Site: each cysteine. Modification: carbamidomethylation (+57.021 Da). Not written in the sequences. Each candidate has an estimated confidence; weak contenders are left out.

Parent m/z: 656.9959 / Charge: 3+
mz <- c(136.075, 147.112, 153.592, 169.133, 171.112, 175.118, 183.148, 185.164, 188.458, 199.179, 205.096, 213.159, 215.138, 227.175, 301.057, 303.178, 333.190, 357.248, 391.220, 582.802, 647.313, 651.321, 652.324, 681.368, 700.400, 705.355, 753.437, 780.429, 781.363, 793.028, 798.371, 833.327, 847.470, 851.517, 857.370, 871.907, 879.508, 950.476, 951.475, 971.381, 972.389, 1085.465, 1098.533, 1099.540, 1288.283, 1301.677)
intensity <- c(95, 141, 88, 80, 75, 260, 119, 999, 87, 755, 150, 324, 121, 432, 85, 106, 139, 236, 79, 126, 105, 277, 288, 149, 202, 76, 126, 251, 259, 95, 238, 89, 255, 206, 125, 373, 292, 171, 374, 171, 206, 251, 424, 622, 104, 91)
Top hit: ILFGMNEMGLASNRPYR (confidence 90%)
Modifications: none
Elemental formula: C86H137N25O24S2
Monoisotopic mass: 1967.9710 Da
Error: -2.6 ppm
Bond coverage: 5 of 16
Species: Nitrospira moscoviensis
Measured neutral mass: 1967.966 Da
Order not fixed by the main ion series: G4-N6, M8-Y16
Ion assignments: 136.075 [imm(Y)]; 175.118 [y(1)]; 199.179 [a(2)]; 227.175 [b(2)]; 582.802 [y(10)²⁺]; 647.313 [y(11)²⁺]; 651.321 [precursor-NH3³⁺]; 798.371 [y(14)²⁺]; 871.907 [y(15)²⁺]

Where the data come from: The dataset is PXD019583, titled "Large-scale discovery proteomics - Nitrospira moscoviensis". Source species: Nitrospira moscoviensis. The sample: run type: fraction series; strain: M-1; genome: NZ_CP011801.1; material: cells; medium: NOB mineral salts medium with nitrite; setting: membrane bioreactor, steady state; extract: soluble protein fraction, high pH reversed-phase fractionated; fraction: high pH fraction 7. Protein digestion was performed with trypsin. The data come from Q Exactive.